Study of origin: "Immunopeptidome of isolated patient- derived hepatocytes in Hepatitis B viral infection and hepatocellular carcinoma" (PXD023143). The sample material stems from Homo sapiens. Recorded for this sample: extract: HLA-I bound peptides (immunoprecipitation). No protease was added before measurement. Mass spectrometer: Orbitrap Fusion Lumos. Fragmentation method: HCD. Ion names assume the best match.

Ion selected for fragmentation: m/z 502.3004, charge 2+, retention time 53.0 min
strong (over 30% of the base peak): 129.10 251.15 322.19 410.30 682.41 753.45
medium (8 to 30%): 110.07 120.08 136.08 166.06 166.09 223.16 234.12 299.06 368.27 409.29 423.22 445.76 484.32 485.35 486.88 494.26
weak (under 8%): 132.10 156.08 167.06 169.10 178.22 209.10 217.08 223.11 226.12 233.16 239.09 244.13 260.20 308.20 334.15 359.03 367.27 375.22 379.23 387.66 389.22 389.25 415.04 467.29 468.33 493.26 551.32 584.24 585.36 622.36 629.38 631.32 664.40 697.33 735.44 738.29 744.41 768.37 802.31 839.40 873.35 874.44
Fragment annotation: 110.07 = immonium H | 132.10 = y1 | 223.16 = a2 | 251.15 = b2 | 260.20 = y2 | 308.20 = internal PPL | 322.19 = b3 | 375.22 = y3 | 379.23 = internal APPL | 423.22 = internal PPLD | 445.76 = y8^2 | 551.32 = internal PPLDK | 585.36 = y5 | 629.38 = b6 | 664.40 = y6-H2O | 682.41 = y6 | 735.44 = y7-H2O | 744.41 = b7 | 753.45 = y7
Rank 1: LHAPPLDKL (confidence 0.99)
Mods: none
Chemical formula: C47H78N12O12
Calculated mass: 1002.5862 Da
Error: +0.0 ppm
Bonds covered: 7 of 8
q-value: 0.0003
Source protein: Tensin-2 (TNS2, Q63HR2)
Position in protein: 200-208